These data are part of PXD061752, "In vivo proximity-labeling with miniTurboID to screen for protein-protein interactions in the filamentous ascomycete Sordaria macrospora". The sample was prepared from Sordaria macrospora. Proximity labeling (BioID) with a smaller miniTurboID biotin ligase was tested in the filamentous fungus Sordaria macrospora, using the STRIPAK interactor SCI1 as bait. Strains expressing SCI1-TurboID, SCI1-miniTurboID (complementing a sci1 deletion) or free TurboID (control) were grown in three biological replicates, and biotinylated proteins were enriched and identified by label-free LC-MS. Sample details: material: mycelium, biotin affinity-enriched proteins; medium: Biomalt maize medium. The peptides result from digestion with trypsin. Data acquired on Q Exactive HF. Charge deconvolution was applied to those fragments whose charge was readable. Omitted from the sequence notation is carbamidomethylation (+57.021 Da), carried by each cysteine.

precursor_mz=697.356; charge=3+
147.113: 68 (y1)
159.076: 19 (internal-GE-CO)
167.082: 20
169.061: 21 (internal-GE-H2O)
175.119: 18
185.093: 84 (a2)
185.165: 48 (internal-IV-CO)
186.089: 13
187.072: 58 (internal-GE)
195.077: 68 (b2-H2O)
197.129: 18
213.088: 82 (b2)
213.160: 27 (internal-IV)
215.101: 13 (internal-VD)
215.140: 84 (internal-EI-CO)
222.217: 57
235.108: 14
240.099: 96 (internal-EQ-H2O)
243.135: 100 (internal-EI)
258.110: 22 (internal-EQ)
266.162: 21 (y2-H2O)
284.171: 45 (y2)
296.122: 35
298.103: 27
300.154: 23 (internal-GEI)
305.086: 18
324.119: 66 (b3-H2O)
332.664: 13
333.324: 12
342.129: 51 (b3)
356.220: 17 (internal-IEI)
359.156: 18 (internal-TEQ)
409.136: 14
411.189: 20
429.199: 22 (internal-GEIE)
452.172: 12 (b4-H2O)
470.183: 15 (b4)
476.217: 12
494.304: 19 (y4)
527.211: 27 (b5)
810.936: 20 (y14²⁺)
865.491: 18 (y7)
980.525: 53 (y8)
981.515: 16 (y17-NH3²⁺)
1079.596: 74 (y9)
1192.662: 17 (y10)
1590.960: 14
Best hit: (-17.03)-QTEQGEIEIVDTNRPLHK (confidence 0.99)
Bonds covered: 11 of 17
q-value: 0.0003
From protein: Protein required for cell viability (SMACR_02355, A0A8S9A0J6)
Organism: Sordaria macrospora
Neutral mass: 2089.046 Da
Order not fixed by the main ion series: Q1-T2, E6-E8, T12-R14, P15-L16